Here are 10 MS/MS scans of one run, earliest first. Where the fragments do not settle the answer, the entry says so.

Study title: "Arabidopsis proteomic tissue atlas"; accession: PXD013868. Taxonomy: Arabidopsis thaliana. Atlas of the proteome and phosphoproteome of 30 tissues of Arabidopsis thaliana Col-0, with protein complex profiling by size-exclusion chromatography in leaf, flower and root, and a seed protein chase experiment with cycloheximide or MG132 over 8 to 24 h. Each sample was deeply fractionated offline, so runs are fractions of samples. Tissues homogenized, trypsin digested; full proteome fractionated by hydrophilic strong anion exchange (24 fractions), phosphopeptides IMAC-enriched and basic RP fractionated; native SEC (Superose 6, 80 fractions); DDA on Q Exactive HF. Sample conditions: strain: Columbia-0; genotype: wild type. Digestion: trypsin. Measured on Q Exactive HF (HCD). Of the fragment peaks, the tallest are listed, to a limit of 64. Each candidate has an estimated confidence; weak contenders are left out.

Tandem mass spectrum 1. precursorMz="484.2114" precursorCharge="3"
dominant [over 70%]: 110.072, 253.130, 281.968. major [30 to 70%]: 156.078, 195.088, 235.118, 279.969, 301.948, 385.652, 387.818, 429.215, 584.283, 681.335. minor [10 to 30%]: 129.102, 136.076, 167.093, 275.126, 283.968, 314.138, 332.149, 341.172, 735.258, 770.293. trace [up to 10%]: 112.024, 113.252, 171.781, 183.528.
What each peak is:
ion	m/z
b6	681.34
y6²⁺	385.65
y6	770.29
Likeliest peptide: FMLTTSC(+57.02)SSC(+57.02)TR [weak, 60%]

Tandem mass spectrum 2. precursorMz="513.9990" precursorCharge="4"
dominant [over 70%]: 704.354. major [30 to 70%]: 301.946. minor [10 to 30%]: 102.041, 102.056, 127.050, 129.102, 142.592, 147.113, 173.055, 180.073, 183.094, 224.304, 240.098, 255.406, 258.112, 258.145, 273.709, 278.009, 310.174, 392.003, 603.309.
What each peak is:
ion	m/z
y6	704.35
b2²⁺	129.10
y5	603.31
Imm-E	102.06
y1	147.11
b4²⁺	258.15
Likeliest peptide: KKEENEETM(+15.99)TLTAEQQK [strong, 90%]
Cleavages seen: 5 of 16

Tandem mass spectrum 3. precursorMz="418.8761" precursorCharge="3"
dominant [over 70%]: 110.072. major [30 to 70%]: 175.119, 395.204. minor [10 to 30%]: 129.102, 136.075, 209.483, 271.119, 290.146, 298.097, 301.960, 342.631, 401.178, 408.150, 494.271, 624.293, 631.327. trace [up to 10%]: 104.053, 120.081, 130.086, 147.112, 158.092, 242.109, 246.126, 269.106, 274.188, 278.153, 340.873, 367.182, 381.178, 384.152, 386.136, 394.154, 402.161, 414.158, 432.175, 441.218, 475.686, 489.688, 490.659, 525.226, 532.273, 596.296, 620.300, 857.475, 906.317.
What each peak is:
ion	m/z
Imm-H	110.07
y1	175.12
y3	395.20
y4	494.27
b5	624.29
Imm-Y	136.08
y5	631.33
b2	298.10
b6²⁺	381.18
b4	525.23
a5	596.30
y1-NH3	158.09
Likeliest peptide: HC(+57.02)INVHVYGR [very strong, 99%]
Cleavages seen: 6 of 9

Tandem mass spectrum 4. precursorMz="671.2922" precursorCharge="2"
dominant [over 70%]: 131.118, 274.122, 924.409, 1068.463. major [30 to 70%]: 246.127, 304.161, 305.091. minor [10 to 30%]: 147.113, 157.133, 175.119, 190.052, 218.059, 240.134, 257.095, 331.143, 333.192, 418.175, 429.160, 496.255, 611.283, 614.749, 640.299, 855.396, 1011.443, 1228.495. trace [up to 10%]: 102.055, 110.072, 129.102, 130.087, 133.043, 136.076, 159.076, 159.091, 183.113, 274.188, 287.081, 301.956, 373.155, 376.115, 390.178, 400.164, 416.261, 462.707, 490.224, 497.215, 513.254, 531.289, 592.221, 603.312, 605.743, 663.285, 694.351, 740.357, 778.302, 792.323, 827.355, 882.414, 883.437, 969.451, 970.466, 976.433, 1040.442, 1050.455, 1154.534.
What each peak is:
ion	m/z
y9	1068.46
y7	924.41
b2	274.12
internal-C(+57.02)GS	305.09
a2	246.13
y2	333.19
internal-C(+57.02)G	218.06
b3	331.14
y3	496.26
y8	1011.44
b4	418.18
y10	1228.50
internal-PSED	429.16
y1	147.11
y4	611.28
y10²⁺	614.75
Imm-Y	136.08
y7²⁺	462.71
b5-H2O	497.22
b4-H2O	400.16
Imm-C(cam)	133.04
y9-H2O	1050.46
y10-H2O²⁺	605.74
y1-H2O	129.10
internal-PSEDY	592.22
y6	827.36
internal-C(+57.02)GS-H2O	287.08
a4	390.18
Imm-W	159.09
Imm-E	102.06
internal-PSEDYW	778.30
y1-NH3	130.09
Likeliest peptide: LC(+57.02)GSPSEDYWK [very strong, 99%]
Cleavages seen: 9 of 10

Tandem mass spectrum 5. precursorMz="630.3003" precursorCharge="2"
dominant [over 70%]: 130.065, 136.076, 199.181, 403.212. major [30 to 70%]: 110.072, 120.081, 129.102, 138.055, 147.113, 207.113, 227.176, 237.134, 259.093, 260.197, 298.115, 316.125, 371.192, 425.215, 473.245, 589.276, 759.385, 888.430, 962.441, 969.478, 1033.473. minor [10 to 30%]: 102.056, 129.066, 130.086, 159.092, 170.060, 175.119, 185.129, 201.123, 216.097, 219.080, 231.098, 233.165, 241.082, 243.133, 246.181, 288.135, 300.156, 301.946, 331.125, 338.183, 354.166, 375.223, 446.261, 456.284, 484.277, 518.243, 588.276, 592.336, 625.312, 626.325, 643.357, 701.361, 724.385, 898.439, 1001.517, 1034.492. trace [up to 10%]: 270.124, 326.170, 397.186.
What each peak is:
ion	m/z
y3	403.21
y7	759.39
y7-H2O²⁺	371.19
y5	589.28
b2	259.09
y8	888.43
b3-H2O	354.17
y1	175.12
a2	231.10
b2-H2O	241.08
internal-LEG	300.16
a1	102.06
y9	1001.52
y4	518.24
Likeliest peptide: EELEGLADPMR [very strong, 99%]
Cleavages seen: 7 of 10
Further peaks fit a co-eluting peptide: LLANM(+15.99)LYSYR, charge 2, m/z 630.33; its peaks: b2 227.18, y2 338.18, y3 425.22, y4 588.28, y5 701.36, y7 962.44

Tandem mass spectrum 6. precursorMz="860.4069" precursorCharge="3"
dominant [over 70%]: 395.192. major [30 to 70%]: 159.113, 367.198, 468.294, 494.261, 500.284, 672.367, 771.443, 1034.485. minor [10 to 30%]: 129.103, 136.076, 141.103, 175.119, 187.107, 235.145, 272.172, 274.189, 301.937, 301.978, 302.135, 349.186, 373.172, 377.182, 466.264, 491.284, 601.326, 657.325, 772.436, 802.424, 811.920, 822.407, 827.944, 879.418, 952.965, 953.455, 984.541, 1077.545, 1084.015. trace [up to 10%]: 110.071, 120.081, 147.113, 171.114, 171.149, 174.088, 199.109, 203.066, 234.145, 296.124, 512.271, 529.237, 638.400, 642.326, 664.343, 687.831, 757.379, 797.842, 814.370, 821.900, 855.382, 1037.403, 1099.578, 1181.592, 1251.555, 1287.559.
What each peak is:
ion	m/z
b4-H2O	395.19
b5-H2O	494.26
y6	672.37
y7	771.44
y4	500.28
y18²⁺	1034.49
internal-SV-CO	159.11
y19²⁺	1084.02
y17²⁺	952.97
Imm-Y	136.08
y5	601.33
y2	274.19
y16²⁺	879.42
b6-H2O	657.33
y1	175.12
b7	822.41
y9	984.54
internal-SV	187.11
b3-H2O	296.12
y10	1099.58
y15²⁺	821.90
a2	199.11
Imm-F	120.08
b15²⁺	855.38
b5	512.27
y14²⁺	757.38
internal-VA	171.11
Likeliest peptide: EPSVVYFDEGDNKDNVVATPEVR [strong, 90%]
Cleavages seen: 15 of 22

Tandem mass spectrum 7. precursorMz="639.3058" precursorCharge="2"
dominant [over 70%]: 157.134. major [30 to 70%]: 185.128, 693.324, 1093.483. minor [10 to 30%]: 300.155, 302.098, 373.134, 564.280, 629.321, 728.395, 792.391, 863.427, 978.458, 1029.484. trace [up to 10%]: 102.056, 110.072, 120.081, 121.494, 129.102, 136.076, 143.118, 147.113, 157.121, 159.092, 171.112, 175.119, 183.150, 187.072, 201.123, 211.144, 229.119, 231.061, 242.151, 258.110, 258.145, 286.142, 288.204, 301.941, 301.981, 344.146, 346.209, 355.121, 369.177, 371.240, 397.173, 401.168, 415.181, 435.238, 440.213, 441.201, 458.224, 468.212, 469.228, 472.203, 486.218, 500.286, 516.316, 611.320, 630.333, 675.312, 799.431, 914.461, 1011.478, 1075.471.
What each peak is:
ion	m/z
a2	157.13
y9	1093.48
y5	693.32
b2	185.13
y6	792.39
y9-CH4SO	1029.48
internal-DDA	302.10
y7	863.43
y5-CH4SO	629.32
y8	978.46
y4	564.28
y6-CH4SO	728.40
b3	300.16
b4	415.18
b5	486.22
y8-CH4SO	914.46
y7-CH4SO	799.43
internal-ID	229.12
internal-DD	231.06
y1	175.12
y3	435.24
internal-DDAV	401.17
a5	458.22
y4-CH4SO	500.29
internal-IDD	344.15
y2	288.20
b5-H2O	468.21
b4-H2O	397.17
internal-DA	187.07
y9-H2O	1075.47
y5-H2O	675.31
Imm-E	102.06
internal-DAV	286.14
internal-ID-CO	201.12
internal-AV	171.11
internal-AV-CO	143.12
y3-CH4SO	371.24
Likeliest peptide: AIDDAVEEM(+15.99)LR [very strong, 99%]
Cleavages seen: 9 of 10

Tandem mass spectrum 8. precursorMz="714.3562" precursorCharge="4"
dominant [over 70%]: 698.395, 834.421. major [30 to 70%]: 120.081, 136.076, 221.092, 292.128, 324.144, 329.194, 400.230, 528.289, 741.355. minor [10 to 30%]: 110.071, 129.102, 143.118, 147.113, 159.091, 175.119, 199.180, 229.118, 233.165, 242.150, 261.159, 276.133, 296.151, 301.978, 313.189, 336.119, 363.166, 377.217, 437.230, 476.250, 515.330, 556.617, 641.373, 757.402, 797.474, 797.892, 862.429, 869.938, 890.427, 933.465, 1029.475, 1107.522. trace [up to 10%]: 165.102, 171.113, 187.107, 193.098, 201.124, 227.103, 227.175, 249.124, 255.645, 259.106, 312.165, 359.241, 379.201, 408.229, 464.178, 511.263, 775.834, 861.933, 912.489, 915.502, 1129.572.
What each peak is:
ion	m/z
y7	698.40
Imm-Y	136.08
Imm-F	120.08
y5	528.29
y4	400.23
y3	329.19
b12²⁺	741.36
b2	324.14
internal-GY	221.09
b13²⁺	797.89
b17²⁺	1029.48
y6	641.37
internal-IQ	242.15
Imm-H	110.07
internal-GL-CO	143.12
b15²⁺	890.43
y1	175.12
a2	296.15
Imm-W	159.09
b3	437.23
internal-TFN	363.17
internal-GYD	336.12
internal-ITFN	476.25
b14²⁺+i	862.43
y8	797.47
b19²⁺	1107.52
internal-AIQ	313.19
y9	912.49
y3²⁺	165.10
y5-NH3	511.26
internal-TF	249.12
y3-NH3	312.17
internal-QGYD	464.18
b14²⁺	861.93
internal-GY-CO	193.10
internal-GL	171.11
internal-EP	227.10
Likeliest peptide: HWITFNEPHTFAIQGYDVGLQAPGR [very strong, 99%]
Cleavages seen: 14 of 24

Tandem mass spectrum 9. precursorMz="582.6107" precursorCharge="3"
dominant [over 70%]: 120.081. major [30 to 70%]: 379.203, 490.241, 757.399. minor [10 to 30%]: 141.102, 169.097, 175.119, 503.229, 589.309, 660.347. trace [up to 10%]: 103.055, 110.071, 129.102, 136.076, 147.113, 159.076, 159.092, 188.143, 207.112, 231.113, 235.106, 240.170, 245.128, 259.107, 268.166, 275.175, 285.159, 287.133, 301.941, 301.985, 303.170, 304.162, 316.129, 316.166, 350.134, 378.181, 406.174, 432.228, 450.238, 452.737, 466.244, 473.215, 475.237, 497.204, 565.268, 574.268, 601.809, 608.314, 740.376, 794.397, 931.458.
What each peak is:
ion	m/z
Imm-F	120.08
y1	175.12
Imm-W	159.09
a2	159.08
Imm-H	110.07
y7	794.40
y11²⁺	601.81
y6	608.31
y8	931.46
y4	466.24
Likeliest peptide: DANGWSALHWAAFSGR [strong, 90%]
Cleavages seen: 6 of 15

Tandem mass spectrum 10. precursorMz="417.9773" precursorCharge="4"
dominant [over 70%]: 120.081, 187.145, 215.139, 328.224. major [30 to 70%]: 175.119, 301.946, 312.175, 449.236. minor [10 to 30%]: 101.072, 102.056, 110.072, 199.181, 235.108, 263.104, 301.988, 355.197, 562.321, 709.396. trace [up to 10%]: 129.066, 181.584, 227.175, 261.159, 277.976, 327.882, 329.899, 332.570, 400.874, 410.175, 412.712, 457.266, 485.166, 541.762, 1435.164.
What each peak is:
ion	m/z
Imm-F	120.08
a2	187.15
b2	215.14
b3	328.22
y3	449.24
y2	312.18
y1	175.12
Imm-E	102.06
Imm-H	110.07
Imm-Q	101.07
internal-FD-CO	235.11
y5²⁺	355.20
y5	709.40
internal-FD	263.10
internal-LL-CO	199.18
y4	562.32
y6²⁺	412.71
internal-LL	227.18
y8-NH3²⁺	541.76
internal-FL	261.16
Likeliest peptide: TLLLEQFDFLHHR [very strong, 99%]
Cleavages seen: 8 of 12